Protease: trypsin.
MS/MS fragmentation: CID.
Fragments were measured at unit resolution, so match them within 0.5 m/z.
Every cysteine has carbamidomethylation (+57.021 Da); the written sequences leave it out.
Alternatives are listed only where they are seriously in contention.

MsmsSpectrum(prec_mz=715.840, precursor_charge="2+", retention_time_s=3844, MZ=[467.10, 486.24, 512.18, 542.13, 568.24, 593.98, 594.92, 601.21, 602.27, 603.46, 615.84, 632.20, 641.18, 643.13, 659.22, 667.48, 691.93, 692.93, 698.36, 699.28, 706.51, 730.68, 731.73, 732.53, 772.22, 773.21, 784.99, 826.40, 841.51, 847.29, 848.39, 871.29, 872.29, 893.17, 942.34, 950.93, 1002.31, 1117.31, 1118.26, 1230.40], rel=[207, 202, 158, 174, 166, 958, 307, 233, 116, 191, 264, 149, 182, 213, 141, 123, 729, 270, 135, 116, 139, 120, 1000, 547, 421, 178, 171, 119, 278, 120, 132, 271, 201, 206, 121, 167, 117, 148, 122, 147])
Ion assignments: 512.18 y4+, 643.13 y5+, 772.22 y6+, 871.29 y7+, 1002.31 y8+, 1117.31 y9+, 1230.40 y10+, 615.84 y10++, 659.22 b6+, 542.13 b5-H2O+, 641.18 b6-H2O+, 773.21 y6+ M+1, 1118.26 y9+ M+1
Proposed peptides:
#1 VTIDMVEMM(ox)FAK (probable)
#2 VTIDMVEM(ox)MFAK (outside chance)
The site of the modification is ambiguous.
Mods: oxidation on M9
Intensity explained: 26%
Bond coverage: 7 of 11
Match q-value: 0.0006